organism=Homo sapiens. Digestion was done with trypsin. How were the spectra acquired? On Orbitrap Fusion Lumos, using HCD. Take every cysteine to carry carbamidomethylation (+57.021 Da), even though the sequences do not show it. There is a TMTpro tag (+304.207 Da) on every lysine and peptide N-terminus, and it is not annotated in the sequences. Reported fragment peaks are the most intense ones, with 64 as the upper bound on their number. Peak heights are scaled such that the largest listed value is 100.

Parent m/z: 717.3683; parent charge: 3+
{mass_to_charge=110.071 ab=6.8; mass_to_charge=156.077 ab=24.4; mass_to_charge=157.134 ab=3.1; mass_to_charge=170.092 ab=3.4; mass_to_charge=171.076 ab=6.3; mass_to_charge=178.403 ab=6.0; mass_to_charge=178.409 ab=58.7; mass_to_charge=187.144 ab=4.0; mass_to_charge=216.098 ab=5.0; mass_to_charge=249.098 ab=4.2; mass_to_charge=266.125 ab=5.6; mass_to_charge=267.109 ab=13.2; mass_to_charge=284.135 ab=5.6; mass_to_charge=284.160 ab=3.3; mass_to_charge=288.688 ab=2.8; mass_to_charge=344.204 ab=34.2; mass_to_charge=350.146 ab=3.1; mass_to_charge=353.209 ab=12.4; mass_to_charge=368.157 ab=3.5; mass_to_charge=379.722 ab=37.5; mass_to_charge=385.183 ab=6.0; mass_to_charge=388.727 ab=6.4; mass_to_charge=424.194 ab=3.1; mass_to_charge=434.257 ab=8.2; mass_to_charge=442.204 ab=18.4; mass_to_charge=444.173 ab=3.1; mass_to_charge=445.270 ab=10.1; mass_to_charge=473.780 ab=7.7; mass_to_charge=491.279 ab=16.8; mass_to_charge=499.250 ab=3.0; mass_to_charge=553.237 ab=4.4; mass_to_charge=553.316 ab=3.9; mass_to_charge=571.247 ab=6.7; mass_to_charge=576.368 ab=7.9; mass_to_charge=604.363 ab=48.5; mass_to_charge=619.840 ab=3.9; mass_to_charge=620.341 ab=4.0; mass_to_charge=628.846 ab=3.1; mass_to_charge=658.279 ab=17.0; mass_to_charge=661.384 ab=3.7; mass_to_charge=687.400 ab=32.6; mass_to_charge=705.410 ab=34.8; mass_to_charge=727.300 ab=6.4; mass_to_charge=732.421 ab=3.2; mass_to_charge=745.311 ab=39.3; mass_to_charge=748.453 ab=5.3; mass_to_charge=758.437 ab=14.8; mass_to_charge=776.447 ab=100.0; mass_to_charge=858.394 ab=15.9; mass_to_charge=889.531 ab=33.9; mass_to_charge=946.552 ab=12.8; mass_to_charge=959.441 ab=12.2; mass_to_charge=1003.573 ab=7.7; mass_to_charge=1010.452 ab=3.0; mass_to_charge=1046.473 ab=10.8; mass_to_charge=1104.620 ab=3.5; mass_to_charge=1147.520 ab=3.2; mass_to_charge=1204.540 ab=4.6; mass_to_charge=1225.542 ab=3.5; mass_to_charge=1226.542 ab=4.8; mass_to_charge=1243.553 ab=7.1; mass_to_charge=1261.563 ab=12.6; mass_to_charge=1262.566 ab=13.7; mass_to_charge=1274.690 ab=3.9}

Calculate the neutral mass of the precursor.
Neutral mass: 2149.083 Da; formula: (m/z − 1.00728) × 3.

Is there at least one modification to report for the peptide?
Negative.

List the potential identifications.
1. EGITAIGGTSTISSEGTQH, probability 99%

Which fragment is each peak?
110.071 H immonium, 156.077 y1, 216.098 int GGT, 266.125 y2-H2O, 267.109 y2-NH3, 284.135 y2, 368.157 y3-NH3, 385.183 y3, 424.194 y4-H2O, 434.257 b1, 442.204 y4, 491.279 b2, 553.237 y5-H2O, 571.247 y5, 576.368 a3, 604.363 b3, 658.279 y6, 687.400 b4-H2O, 705.410 b4, 727.300 y7-H2O, 745.311 y7, 748.453 a5, 758.437 b5-H2O, 776.447 b5, 858.394 y8, 889.531 b6, 946.552 b7, 959.441 y9, 1003.573 b8, 1046.473 y10, 1104.620 b9, 1147.520 y11, 1204.540 y12, 1243.553 y13-H2O, 1261.563 y13, 1262.566 y13 isotope, 1274.690 b11-H2O

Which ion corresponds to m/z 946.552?
The ion at m/z 946.552 is b7, corresponding to the first 7 residues (EGITAIG), charge 1+.

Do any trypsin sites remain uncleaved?
No missed sites.

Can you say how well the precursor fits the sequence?
A theoretical m/z of 717.3681 puts the error at +0.3 ppm.

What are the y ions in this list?
y1, y2, y3, y4, y5, y6, y7, y8, y9, y10, y11, y12 and y13.